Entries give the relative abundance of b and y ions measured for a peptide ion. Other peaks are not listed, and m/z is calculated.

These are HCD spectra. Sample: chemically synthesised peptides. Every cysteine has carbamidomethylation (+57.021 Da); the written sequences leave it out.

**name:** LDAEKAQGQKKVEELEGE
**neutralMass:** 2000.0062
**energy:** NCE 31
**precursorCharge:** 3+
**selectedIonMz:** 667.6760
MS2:
148.060 | 0.52 = y1,
205.082 | 1.00 = y2,
229.118 | 0.48 = b2,
300.155 | 0.10 = b3,
334.124 | 0.10 = y3,
429.198 | 0.13 = b4,
447.209 | 0.03 = y4,
557.293 | 0.03 = b5,
599.333 | 0.10 = b11²⁺,
628.330 | 0.13 = b6,
648.867 | 0.10 = b12²⁺,
713.388 | 0.19 = b13²⁺,
722.868 | 0.06 = y13²⁺,
756.389 | 0.10 = b7,
777.910 | 0.48 = b14²⁺,
786.915 | 0.10 = y14²⁺,
813.410 | 0.16 = b8,
834.452 | 0.52 = b15²⁺,
851.436 | 0.10 = y15²⁺,
886.955 | 0.29 = y16²⁺,
898.973 | 0.71 = b16²⁺,
927.484 | 0.19 = b17²⁺,
941.469 | 0.06 = b9,
944.468 | 0.32 = y17²⁺
END

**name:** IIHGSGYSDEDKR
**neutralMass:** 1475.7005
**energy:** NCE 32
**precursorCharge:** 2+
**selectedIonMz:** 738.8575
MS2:
175.119 | 0.11 = y1,
227.175 | 0.03 = b2,
303.214 | 0.50 = y2,
364.234 | 0.27 = b3,
418.241 | 0.02 = y3,
421.256 | 0.04 = b4,
508.288 | 0.02 = b5,
547.283 | 0.08 = y4,
557.244 | 0.02 = y10²⁺,
625.773 | 1.00 = y11²⁺,
682.315 | 0.10 = y12²⁺,
749.342 | 0.05 = y6,
912.406 | 0.04 = y7,
969.427 | 0.09 = y8,
1056.459 | 0.15 = y9,
1113.481 | 0.50 = y10,
1174.501 | 0.09 = b11,
1250.540 | 0.13 = y11,
1302.596 | 0.02 = b12
END

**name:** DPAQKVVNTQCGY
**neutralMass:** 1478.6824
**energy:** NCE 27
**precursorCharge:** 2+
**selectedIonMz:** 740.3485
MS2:
182.081 | 0.12 = y1,
213.087 | 0.16 = b2,
239.103 | 0.21 = y2,
284.124 | 0.20 = b3,
399.133 | 1.00 = y3,
412.183 | 0.31 = b4,
426.732 | 0.02 = b8²⁺,
477.256 | 0.07 = b9²⁺,
527.192 | 0.14 = y4,
540.278 | 0.15 = b5,
541.285 | 0.18 = b10²⁺,
598.790 | 0.04 = y10²⁺,
621.301 | 0.16 = b11²⁺,
628.240 | 0.11 = y5,
639.346 | 0.35 = b6,
649.812 | 0.04 = b12²⁺,
682.835 | 0.04 = y12²⁺,
738.414 | 0.47 = b7,
742.282 | 0.15 = y6,
841.351 | 0.04 = y7,
852.457 | 0.18 = b8,
940.419 | 0.03 = y8,
953.505 | 0.12 = b9,
1068.514 | 0.11 = y9,
1081.564 | 0.25 = b10,
1196.573 | 0.06 = y10,
1241.594 | 0.02 = b11,
1267.610 | 0.04 = y11,
1298.616 | 0.02 = b12
END

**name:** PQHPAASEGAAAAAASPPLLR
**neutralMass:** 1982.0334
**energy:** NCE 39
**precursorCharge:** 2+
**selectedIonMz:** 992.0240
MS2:
175.119 | 0.41 = y1,
226.119 | 0.53 = b2,
288.203 | 0.07 = y2,
363.178 | 0.73 = b3,
401.287 | 0.02 = y3,
460.230 | 0.03 = b4,
498.340 | 0.07 = y4,
509.241 | 0.02 = b11²⁺,
531.267 | 0.07 = b5,
544.760 | 0.02 = b12²⁺,
595.393 | 0.53 = y5,
602.305 | 0.04 = b6,
682.425 | 0.16 = y6,
689.337 | 0.02 = b7,
753.462 | 0.13 = y7,
818.379 | 0.01 = b8,
824.499 | 0.17 = y8,
879.468 | 0.02 = y19²⁺,
895.536 | 0.21 = y9,
966.573 | 0.23 = y10,
1017.475 | 0.02 = b11,
1037.610 | 0.21 = y11,
1088.512 | 0.02 = b12,
1108.647 | 0.11 = y12,
1165.669 | 0.47 = y13,
1230.586 | 0.02 = b14,
1294.711 | 0.13 = y14,
1381.743 | 0.28 = y15,
1452.781 | 0.25 = y16,
1523.818 | 0.21 = y17,
1620.870 | 1.00 = y18,
1757.929 | 0.04 = y19
END

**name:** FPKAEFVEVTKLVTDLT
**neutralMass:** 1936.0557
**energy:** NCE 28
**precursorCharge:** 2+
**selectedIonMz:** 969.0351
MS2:
233.150 | 0.12 = y2,
373.223 | 0.21 = b3,
444.261 | 0.17 = b4,
449.224 | 0.21 = y4,
573.303 | 0.25 = b5,
695.392 | 0.33 = b12²⁺,
720.372 | 0.21 = b6,
744.927 | 0.46 = b13²⁺,
795.451 | 0.25 = b14²⁺,
819.440 | 0.38 = b7,
846.975 | 0.38 = y15²⁺,
852.964 | 1.00 = b15²⁺,
895.501 | 0.42 = y16²⁺,
909.506 | 1.00 = b16²⁺,
948.483 | 0.21 = b8,
1047.551 | 0.33 = b9,
1148.599 | 0.25 = b10,
1364.767 | 0.12 = y12,
1389.778 | 0.17 = b12,
1488.846 | 0.25 = b13
END